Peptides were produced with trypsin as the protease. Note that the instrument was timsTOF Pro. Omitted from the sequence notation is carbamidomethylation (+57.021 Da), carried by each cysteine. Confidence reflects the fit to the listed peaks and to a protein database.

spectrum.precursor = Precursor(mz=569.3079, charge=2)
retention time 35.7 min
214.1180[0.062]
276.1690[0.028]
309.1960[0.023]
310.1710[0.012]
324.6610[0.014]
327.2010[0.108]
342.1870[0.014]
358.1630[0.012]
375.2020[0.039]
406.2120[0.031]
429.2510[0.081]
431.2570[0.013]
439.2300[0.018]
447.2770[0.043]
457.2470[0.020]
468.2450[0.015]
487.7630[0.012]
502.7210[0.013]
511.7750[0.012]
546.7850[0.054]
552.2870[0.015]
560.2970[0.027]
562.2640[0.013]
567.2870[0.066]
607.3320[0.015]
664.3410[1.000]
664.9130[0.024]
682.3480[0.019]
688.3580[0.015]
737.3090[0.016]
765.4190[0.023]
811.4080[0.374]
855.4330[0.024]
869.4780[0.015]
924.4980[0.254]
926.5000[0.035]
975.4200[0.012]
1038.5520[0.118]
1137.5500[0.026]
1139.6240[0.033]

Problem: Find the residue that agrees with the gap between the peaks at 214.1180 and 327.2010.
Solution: Gap of 113.0830 observed, consistent with residue mass 113.0841 for leucine or isoleucine (L/I).

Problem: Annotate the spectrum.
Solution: 214.1180 b2 | 276.1690 y2 | 309.1960 b3-H2O | 310.1710 b3-NH3 | 327.2010 b3 | 375.2020 int. NLF | 406.2120 y6 2+ | 439.2300 y3 | 457.2470 b4-NH3 | 560.2970 precursor-H2O 2+ | 567.2870 y4 | 664.3410 y5 | 682.3480 b6-NH3 | 811.4080 y6 | 924.4980 y7 | 1038.5520 y8

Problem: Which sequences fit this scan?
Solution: {"VNLFPQYTR": 0.99}

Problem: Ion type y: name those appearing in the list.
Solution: y2, y3, y4, y5, y6, y7 and y8.

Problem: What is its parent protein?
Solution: Protein tas (SAMN05444388_10822, A0A1M5R730), residues 255 to 263.